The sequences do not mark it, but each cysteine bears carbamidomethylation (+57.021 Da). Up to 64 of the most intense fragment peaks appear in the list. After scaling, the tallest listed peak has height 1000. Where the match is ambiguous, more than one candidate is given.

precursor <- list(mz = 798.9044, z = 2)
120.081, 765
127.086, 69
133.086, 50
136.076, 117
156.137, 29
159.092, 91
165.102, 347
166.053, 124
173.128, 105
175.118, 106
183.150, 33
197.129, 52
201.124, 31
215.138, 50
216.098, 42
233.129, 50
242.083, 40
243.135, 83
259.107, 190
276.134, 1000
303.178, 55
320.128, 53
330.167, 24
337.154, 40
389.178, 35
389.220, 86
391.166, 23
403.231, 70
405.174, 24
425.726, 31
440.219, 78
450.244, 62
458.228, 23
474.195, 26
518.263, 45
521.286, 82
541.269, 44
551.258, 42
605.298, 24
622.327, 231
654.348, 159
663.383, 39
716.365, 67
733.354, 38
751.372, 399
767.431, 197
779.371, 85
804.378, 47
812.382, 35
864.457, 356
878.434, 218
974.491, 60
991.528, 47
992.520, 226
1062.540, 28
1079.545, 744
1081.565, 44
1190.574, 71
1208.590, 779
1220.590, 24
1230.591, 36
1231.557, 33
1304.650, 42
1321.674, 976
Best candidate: FQIESQIETAFQR
Certainty: firm
Lower-ranked matches: none
Annotated peaks: 120.081 -> immonium F | 175.118 -> y1+ | 215.138 -> internal IE-CO | 216.098 -> internal SQ | 243.135 -> internal IE | 259.107 -> b2-NH3+ | 276.134 -> b2+ | 303.178 -> y2+ | 330.167 -> internal IES | 389.220 -> b3+ | 450.244 -> y3+ | 518.263 -> b4+ | 521.286 -> y4+ | 605.298 -> b5+ | 622.327 -> y5+ | 716.365 -> y12-H2O++ | 733.354 -> b6+ | 751.372 -> y6+ | 864.457 -> y7+ | 974.491 -> y8-H2O+ | 992.520 -> y8+ | 1062.540 -> y9-NH3+ | 1079.545 -> y9+ | 1190.574 -> y10-H2O+ | 1208.590 -> y10+ | 1304.650 -> y11-NH3+ | 1321.674 -> y11+

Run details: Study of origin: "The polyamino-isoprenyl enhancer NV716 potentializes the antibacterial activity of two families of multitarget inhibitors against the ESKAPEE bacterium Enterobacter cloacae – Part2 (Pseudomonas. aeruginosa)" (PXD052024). The sample was prepared from Pseudomonas aeruginosa BWHPSA046. Sample details: strain: PAO1; material: total cell lysate; extract: streptavidin enrichment of desthiobiotin-clicked proteins. The proteins underwent trypsin digestion. The experiment used Q Exactive Plus as its mass spectrometer. The peak lists were processed by MaxQuant, which moves fragments of known charge to their 1+ m/z.